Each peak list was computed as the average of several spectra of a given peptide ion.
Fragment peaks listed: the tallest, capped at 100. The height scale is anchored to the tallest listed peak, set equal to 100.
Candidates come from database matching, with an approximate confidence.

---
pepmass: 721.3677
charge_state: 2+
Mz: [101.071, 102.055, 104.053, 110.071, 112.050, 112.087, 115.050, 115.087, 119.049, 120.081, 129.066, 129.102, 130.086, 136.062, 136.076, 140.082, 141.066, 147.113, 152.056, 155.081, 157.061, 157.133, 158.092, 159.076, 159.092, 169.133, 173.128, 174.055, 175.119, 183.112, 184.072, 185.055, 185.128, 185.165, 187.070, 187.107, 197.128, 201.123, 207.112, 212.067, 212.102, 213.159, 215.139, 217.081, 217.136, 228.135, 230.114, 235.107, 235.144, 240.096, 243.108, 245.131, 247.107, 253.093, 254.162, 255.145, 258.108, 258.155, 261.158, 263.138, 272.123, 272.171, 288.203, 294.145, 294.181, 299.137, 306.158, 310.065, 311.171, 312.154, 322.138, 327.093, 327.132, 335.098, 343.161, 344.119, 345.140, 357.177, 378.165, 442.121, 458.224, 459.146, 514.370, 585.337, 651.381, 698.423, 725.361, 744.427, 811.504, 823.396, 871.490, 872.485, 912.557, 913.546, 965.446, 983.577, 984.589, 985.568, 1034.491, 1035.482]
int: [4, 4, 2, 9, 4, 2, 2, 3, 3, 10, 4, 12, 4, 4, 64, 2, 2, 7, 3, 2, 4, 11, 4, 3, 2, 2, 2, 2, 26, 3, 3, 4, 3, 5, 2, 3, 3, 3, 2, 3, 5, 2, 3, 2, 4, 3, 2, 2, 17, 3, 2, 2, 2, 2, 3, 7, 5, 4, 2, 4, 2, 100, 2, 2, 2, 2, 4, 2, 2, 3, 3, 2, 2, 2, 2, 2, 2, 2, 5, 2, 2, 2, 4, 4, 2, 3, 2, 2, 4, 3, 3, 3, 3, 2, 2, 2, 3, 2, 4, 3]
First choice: NN(deam)NDATLIVVDPR
Chance of being right: 60%
Competing matches: NNN(deam)DATLIVVDPR [20%]; N(deam)NNDATLIVVDPR [15%]
Taxon: Escherichia coli
What each peak is under the best match:
  175.119 y(1)
  272.171 y(2)
  585.337 y(5)
  698.423 y(6)
  811.504 y(7)
  912.557 y(8)
  983.577 y(9)
  344.119 b(3)
  459.146 b(4)
  158.092 y(1)-NH3
  254.162 y(2)-H2O
  255.145 y(2)-NH3
  212.067 b(2)-H2O
  327.093 b(3)-NH3
  442.121 b(4)-NH3
  312.154 internal VDP
  112.087 imm. R-NH3
  913.546 y(8) iso1

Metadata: Derived from Escherichia coli. Fragmentation | HCD.